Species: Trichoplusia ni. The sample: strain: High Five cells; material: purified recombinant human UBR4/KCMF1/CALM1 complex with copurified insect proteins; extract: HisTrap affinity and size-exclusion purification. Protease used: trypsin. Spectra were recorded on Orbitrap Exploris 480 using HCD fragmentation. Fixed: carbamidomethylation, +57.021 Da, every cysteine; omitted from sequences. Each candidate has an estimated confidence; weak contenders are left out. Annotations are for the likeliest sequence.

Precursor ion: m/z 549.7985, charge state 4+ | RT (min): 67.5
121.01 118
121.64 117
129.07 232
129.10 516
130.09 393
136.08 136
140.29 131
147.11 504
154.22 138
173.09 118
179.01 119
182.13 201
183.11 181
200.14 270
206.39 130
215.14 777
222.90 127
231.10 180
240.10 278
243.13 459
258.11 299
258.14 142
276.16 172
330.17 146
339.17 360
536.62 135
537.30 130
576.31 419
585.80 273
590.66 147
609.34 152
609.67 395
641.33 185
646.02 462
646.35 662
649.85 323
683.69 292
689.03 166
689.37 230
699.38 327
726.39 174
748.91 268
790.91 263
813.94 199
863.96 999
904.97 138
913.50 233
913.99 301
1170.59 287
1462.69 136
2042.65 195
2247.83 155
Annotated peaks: 129.10 -> y(1)-H2O, 130.09 -> y(1)-NH3, 147.11 -> y(1), 215.14 -> a(2), 231.10 -> int TE, 240.10 -> int EQ-H2O, 243.13 -> b(2), 258.11 -> int EQ, 258.14 -> y(2)-H2O, 276.16 -> y(2), 330.17 -> int VTE, 576.31 -> y(14)^3, 585.80 -> y(9)^2, 609.34 -> y(15)^3, 641.33 -> y(10)-NH3^2, 649.85 -> y(10)^2, 699.38 -> y(11)^2, 748.91 -> y(12)^2, 863.96 -> y(14)^2, 904.97 -> y(15)-NH3^2, 913.50 -> y(15)^2, 913.99 -> y(15)^2 isotope, 1170.59 -> y(9)
Best match: IEQVTEVVKHEERMVIEK
Assignment confidence: high
Alternative assignments: none
Mods: none; Calculated mass: 2195.1620 Da; Mass error: +1.3 ppm; Cleavages seen: 9 of 17; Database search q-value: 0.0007; From protein: Uncharacterized abhydrolase domain-containing protein DDB_G0269086-like (LOC113499605, A0A7E5W617); Protein's organism: Trichoplusia ni; Observed mass: 2195.165 Da; Residues the ladder does not order: I1-E2, T5-E6, H10-I16